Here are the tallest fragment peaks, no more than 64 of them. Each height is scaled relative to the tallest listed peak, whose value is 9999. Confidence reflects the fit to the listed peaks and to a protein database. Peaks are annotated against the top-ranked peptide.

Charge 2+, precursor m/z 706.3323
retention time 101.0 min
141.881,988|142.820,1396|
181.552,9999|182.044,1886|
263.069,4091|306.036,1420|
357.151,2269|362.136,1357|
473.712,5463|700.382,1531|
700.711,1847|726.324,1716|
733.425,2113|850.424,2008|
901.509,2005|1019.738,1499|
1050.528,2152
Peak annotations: b2 at 263.069, y9 at 1050.528, b3 at 362.136
ID: DM(ox)VAEIEWFGAK (prob. 0.60); else something else (prob. 0.40)

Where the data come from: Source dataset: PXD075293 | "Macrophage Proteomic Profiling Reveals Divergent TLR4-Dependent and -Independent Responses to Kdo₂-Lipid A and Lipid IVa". Biological source: Mus musculus. Experimental condition: strain: immortalized bone-marrow-derived macrophages (iBMDM); material: cells; genotype: AOAH knockout; treatment: Pam3CSK4 priming then transfected Kdo2-lipid A (double stimulation); time: 6 h priming then 24 h transfection. Protease for the digest: trypsin. The peptide ions were fragmented by HCD; the mass spectrometer was LTQ Orbitrap Elite.